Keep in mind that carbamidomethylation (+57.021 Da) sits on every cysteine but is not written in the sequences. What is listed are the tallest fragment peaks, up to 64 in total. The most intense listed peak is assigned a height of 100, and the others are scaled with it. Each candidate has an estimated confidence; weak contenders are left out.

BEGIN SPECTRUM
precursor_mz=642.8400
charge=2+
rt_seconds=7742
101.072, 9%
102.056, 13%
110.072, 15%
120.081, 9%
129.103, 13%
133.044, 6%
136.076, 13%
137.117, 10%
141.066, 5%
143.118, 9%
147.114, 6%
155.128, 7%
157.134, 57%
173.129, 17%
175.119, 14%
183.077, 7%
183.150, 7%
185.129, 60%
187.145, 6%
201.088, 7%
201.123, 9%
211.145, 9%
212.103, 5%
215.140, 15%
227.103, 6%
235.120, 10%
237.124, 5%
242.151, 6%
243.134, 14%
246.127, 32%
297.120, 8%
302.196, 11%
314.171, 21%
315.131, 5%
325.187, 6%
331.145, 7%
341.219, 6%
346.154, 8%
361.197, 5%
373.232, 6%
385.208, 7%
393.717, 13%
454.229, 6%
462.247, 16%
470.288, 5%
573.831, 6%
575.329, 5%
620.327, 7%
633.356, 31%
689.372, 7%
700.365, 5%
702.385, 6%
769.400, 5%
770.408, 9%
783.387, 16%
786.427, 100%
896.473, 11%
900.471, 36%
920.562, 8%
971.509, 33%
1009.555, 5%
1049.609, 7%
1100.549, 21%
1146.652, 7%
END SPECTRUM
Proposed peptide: ALEANPNLTWR 0.99
PTMs: none | Chemical formula: C57H89N17O17 | Theoretical neutral mass: 1283.6622 Da | Matched intensity: 57% | Cleavages seen: 9 of 10 | Source protein: Neuroendocrine convertase 1 (PCSK1, P29120)
Matched peaks: 786.427 (y6), 185.129 (b2), 157.134 (a2), 900.471 (y7), 971.509 (y8), 1100.549 (y9), 314.171 (b3), 462.247 (y3), 215.140 (LT internal), 175.119 (y1), 243.134 (LE internal), 102.056 (imm E), 393.717 (y6^2+), 297.120 (EAN-H2O internal), 201.088 (EA internal), 689.372 (y5), 183.077 (EA-H2O internal), 385.208 (b4), 187.145 (LT-CO internal), 325.187 (PNL internal), 361.197 (y2), 212.103 (NP internal), 575.329 (y4), 769.400 (y6-NH3), 315.131 (EAN internal)

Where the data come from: In terms of species, the sample is from Homo sapiens. Fragmentation was done with HCD.